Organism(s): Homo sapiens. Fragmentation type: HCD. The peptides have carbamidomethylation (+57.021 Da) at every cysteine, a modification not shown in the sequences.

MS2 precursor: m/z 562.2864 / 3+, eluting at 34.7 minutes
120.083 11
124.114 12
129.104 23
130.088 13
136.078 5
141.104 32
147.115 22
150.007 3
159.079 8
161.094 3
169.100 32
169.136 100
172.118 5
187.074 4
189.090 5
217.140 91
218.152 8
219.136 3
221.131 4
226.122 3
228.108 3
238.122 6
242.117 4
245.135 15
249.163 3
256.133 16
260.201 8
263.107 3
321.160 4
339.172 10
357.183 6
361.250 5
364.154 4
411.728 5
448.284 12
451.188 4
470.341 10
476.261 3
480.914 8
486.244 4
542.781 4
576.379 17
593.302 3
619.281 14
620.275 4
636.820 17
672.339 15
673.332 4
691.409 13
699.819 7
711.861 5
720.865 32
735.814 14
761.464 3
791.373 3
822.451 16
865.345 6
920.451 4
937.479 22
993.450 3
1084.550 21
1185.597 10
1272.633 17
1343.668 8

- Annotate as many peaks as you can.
  - y4, 448.284
- y5, 576.379
- y6, 691.409
- y7, 822.451
- y7++, 411.728
- y8, 937.479
- y9, 1084.550
- y9++, 542.781
- y10, 1185.597
- y10++, 593.302
- y11, 1272.633
- y11++, 636.820
- y12, 1343.668
- y12++, 672.339
- y13++, 720.865
- y13+++, 480.914
- b2, 245.135
- y2-H2O, 189.090
- y8-NH3, 920.451
- y13-H2O++, 711.861
- a2, 217.140
- internal-PA-CO, 141.104
- internal-AS, 159.079
- internal-PA, 169.100
- internal-PAS-H2O, 238.122
- internal-PAS, 256.133
- internal-FD, 263.107
- internal-PAST, 357.183
- internal-TFD, 364.154
- internal-STFD, 451.188
- internal-PASTFD, 619.281
- immonium F, 120.083

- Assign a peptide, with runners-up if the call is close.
    IMPASTFDMDKLKST	confident